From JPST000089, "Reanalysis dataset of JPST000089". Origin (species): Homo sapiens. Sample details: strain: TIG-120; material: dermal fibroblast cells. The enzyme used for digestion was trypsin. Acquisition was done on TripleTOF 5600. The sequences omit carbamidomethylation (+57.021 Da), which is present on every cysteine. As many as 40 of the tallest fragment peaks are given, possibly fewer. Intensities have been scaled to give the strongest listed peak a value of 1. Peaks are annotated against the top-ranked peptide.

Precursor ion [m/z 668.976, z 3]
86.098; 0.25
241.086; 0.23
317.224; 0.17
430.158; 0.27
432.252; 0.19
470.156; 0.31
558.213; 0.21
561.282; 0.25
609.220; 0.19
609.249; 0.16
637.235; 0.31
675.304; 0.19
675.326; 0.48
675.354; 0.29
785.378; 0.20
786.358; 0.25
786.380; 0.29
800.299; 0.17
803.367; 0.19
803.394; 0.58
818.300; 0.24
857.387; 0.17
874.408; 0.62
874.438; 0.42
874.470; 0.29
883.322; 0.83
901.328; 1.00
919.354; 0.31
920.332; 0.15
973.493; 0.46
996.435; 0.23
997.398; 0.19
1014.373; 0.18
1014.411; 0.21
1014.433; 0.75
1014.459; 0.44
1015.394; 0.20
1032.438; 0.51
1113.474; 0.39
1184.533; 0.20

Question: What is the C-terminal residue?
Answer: Lysine, i.e. K.

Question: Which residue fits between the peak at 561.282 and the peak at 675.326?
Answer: Subtraction gives 114.044, which matches the residue mass of asparagine (N) (114.043).

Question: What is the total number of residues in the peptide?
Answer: Peptide length = 18 residues.

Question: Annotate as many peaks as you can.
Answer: 317.224 is y3 | 432.252 is y4 | 561.282 is y5 | 675.326 is y6 | 803.394 is y7 | 874.438 is y8 | 973.493 is y9 | 818.300 is b7 | 919.354 is b8 | 1032.438 is b9 | 785.378 is y7-H2O | 786.358 is y7-NH3 | 857.387 is y8-NH3 | 241.086 is b2-H2O | 637.235 is b6-H2O | 800.299 is b7-H2O | 901.328 is b8-H2O | 1014.411 is b9-H2O | 1113.474 is b10-H2O | 1184.533 is b11-H2O | 430.158 is internal-NEDA | 86.098 is Imm-L/I

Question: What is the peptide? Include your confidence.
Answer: EEDSGHYTIVAQNEDAVK - 0.99

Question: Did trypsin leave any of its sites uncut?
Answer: No missed sites.

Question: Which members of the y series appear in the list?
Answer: y3, y4, y5, y6, y7, y8 and y9.